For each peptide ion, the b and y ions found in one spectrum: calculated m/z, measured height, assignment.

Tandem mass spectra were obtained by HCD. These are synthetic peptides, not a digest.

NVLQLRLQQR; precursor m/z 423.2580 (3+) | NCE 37
• 175.119 → 36 y1
• 214.119 → 12 b2
• 303.178 → 10 y2
• 350.714 → 8 y5++
• 407.256 → 27 y6++
• 431.236 → 13 y3
• 471.286 → 64 y7++
• 527.828 → 100 y8++
• 544.320 → 27 y4
• 577.362 → 11 y9++

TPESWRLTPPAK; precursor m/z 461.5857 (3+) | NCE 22
• 147.113 → 12 y1
• 199.108 → 19 b2
• 328.150 → 3 b3
• 412.255 → 16 y4
• 435.727 → 3 b7++
• 484.787 → 6 y8++
• 486.251 → 9 b8++
• 528.303 → 34 y9++
• 534.777 → 3 b9++
• 592.825 → 100 y10++
• 618.822 → 12 b11++
• 641.351 → 94 y11++

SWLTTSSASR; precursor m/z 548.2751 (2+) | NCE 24
• 175.119 → 1 y1
• 262.151 → 2 y2
• 274.119 → 92 b2
• 333.188 → 4 y3
• 387.203 → 19 b3
• 411.719 → 4 y8++
• 420.220 → 10 y4
• 488.250 → 7 b4
• 504.759 → 1 y9++
• 507.252 → 18 y5
• 589.298 → 1 b5
• 608.300 → 27 y6
• 709.348 → 80 y7
• 822.432 → 100 y8

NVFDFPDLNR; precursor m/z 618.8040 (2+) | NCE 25
• 175.119 → 2 y1
• 214.119 → 36 b2
• 289.162 → 3 y2
• 361.187 → 11 b3
• 381.201 → 4 y6++
• 402.246 → 6 y3
• 476.214 → 8 b4
• 512.248 → 5 y8++
• 517.273 → 2 y4
• 561.783 → 1 y9++
• 614.326 → 41 y5
• 623.282 → 4 b5
• 761.394 → 28 y6
• 876.421 → 38 y7
• 1023.489 → 100 y8

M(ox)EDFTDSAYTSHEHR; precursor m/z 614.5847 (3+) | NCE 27
• 175.119 → 9 y1
• 277.085 → 25 b2
• 289.643 → 3 y4++
• 312.178 → 12 y2
• 333.159 → 4 y5++
• 383.683 → 10 y6++
• 392.112 → 16 b3
• 441.220 → 4 y3
• 465.215 → 8 y7++
• 500.733 → 8 y8++
• 539.181 → 3 b4
• 544.249 → 25 y9++
• 578.279 → 8 y4
• 601.763 → 35 y10++
• 652.287 → 55 y11++
• 665.311 → 12 y5
• 725.821 → 43 y12++
• 766.359 → 17 y6
• 783.334 → 100 y13++
• 847.856 → 24 y14++
• 929.422 → 13 y7
• 1000.460 → 5 y8
• 1087.492 → 3 y9

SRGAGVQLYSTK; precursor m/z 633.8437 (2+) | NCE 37
• 147.113 → 51 y1
• 244.140 → 9 b2
• 248.160 → 53 y2
• 264.648 → 8 b6++
• 301.162 → 2 b3
• 328.677 → 32 b7++
• 335.193 → 55 y3
• 372.199 → 4 b4
• 385.219 → 14 b8++
• 429.220 → 11 b5
• 466.751 → 2 b9++
• 498.256 → 21 y4
• 510.267 → 2 b10++
• 528.289 → 41 b6
• 611.340 → 8 y5
• 656.347 → 100 b7
• 739.398 → 3 y6
• 769.432 → 64 b8
• 895.488 → 2 y8
• 932.495 → 18 b9
• 1019.527 → 10 b10
• 1023.547 → 3 y10
• 1120.575 → 4 b11